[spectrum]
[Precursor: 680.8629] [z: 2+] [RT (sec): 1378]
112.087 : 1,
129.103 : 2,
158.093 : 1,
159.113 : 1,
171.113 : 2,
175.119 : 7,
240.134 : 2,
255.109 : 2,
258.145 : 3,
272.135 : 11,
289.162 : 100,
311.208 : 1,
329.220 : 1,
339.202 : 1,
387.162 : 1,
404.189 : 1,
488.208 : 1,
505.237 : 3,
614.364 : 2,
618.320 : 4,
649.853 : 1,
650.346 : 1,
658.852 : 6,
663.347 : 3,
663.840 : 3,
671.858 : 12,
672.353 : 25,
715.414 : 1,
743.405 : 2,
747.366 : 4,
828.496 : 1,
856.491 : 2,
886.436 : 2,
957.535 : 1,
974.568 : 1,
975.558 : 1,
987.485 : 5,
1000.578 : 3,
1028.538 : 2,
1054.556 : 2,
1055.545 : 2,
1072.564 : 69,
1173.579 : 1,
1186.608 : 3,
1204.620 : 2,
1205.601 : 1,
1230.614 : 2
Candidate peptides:
#1 LGSVTREITDNR	firm, 99%
Monoisotopic mass: 1359.7106 Da; Precursor mass error: +0.4 ppm; Bond coverage: 8 of 11; Order not shown by the fragments: L1-G2, V4-R6
Peak labels: 175.12 [y1] | 289.16 [y2] | 404.19 [y3] | 505.24 [y4] | 618.32 [y5] | 747.37 [y6] | 171.11 [b2] | 258.15 [b3] | 614.36 [b6] | 743.41 [b7] | 856.49 [b8] | 957.54 [b9] | 1072.56 [b10] | 1186.61 [b11] | 158.09 [y1-NH3] | 272.14 [y2-NH3] | 387.16 [y3-NH3] | 488.21 [y4-NH3] | 886.44 [y7-NH3] | 987.49 [y8-NH3] | 1173.58 [y10-NH3] | 1230.61 [y11-NH3] | 240.13 [b3-H2O] | 339.20 [b4-H2O] | 1054.56 [b10-H2O] | 1055.55 [b10-NH3] | 715.41 [a7] | 828.50 [a8] | 671.86 [p-H2O 2+] | 672.35 [p-NH3 2+] | 112.09 [immonium R-NH3]

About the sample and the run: Experimental condition: run type: standard. Precursor fragmentation: HCD. No biological sample was used; the peptides were synthesised.